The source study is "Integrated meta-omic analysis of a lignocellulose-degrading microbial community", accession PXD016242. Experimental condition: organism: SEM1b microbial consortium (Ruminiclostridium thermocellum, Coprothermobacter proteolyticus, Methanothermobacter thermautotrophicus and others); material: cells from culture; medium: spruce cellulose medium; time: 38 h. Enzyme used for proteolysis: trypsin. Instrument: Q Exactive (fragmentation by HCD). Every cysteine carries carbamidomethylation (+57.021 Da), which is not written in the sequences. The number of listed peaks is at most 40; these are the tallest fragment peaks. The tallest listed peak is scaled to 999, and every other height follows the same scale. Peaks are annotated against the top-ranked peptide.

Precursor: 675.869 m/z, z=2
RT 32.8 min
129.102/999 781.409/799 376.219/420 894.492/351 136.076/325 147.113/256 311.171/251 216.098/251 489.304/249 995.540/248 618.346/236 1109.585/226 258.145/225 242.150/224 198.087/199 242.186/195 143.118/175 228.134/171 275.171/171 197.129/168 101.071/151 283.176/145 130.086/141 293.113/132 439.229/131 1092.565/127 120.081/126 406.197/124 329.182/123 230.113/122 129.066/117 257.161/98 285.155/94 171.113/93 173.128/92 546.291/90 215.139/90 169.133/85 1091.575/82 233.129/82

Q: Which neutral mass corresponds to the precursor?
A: Result 1349.723 Da; calc: (m/z − 1.00728) × 2.

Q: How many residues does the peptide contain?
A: It contains 12 residues.

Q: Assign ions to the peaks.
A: 147.113 y1, 275.171 y2, 376.219 y3, 489.304 y4, 618.346 y5, 781.409 y6, 894.492 y7, 995.540 y8, 1109.585 y9, 129.066 b2, 242.150 b3, 129.102 y1-H2O, 130.086 y1-NH3, 257.161 y2-H2O, 258.145 y2-NH3, 1091.575 y9-H2O, 1092.565 y9-NH3, 546.291 y9-H2O²⁺, 439.229 b5-H2O, 101.071 a2, 143.118 int GI-CO, 171.113 int GI, 197.129 int TI-H2O, 198.087 int NT-H2O, 215.139 int TI, 216.098 int NT, 228.134 int IN, 230.113 int TQ, 285.155 int GIN, 293.113 int YE, 311.171 int INT-H2O, 329.182 int INT, 406.197 int IYE, 136.076 immonium Y

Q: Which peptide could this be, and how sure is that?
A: AGINTIYELTQK
Match confidence: 99%